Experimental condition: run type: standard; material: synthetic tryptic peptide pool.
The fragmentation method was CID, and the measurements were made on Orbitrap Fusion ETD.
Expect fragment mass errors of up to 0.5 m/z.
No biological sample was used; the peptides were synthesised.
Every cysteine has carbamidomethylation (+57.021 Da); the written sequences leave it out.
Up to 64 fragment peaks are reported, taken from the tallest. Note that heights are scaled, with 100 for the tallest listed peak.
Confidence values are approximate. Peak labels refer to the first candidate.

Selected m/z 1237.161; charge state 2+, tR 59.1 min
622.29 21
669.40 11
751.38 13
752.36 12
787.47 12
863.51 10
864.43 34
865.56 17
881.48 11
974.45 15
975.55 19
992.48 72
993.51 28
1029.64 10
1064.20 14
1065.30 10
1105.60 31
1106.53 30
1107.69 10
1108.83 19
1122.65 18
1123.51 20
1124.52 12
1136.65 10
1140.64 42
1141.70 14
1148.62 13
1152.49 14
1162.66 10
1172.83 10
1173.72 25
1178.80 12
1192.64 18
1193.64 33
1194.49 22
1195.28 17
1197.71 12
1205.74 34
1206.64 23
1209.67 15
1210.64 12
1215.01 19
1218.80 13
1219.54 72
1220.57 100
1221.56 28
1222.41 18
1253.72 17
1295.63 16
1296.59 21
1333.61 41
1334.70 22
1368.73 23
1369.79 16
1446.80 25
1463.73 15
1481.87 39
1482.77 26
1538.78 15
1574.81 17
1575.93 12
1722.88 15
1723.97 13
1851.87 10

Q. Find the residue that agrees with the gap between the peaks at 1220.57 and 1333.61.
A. The distance between the peaks is 113.04, which fits the residue mass of leucine or isoleucine (L/I), 113.08.

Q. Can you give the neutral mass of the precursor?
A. 2472.307 Da, which is the difference m/z − 1.00728 multiplied by 2.

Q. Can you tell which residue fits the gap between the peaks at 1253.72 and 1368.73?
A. The gap equals 115.01 and corresponds to aspartate (D), which has a residue mass of 115.03.

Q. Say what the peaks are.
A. y5 = 622.29 | b6 = 669.40 | y6 = 751.38 | y7 = 864.43 | y7 iso1 = 865.56 | b8-18 = 881.48 | y8-18 = 974.45 | y8 = 992.48 | y8 iso1 = 993.51 | y9 = 1105.60 | b10-18 = 1122.65 | b10-17 or y19^2 = 1123.51 | b10 = 1140.64 | b10 iso1 = 1141.70 | y20^2 = 1172.83 | y10 = 1220.57 | y10 iso1 = 1221.56 | b11 = 1253.72 | y11 = 1333.61 | y11 iso1 = 1334.70 | b12 = 1368.73 | b12 iso1 = 1369.79 | y12 = 1446.80 | b13-18 = 1463.73 | b13 = 1481.87 | b13 iso1 = 1482.77 | y13 = 1574.81 | y13 iso1 = 1575.93 | b15 = 1722.88 | b15 iso1 = 1723.97 | b16 = 1851.87

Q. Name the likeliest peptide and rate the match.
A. EVVDILTEQLLDIQLENYTPK (near certain)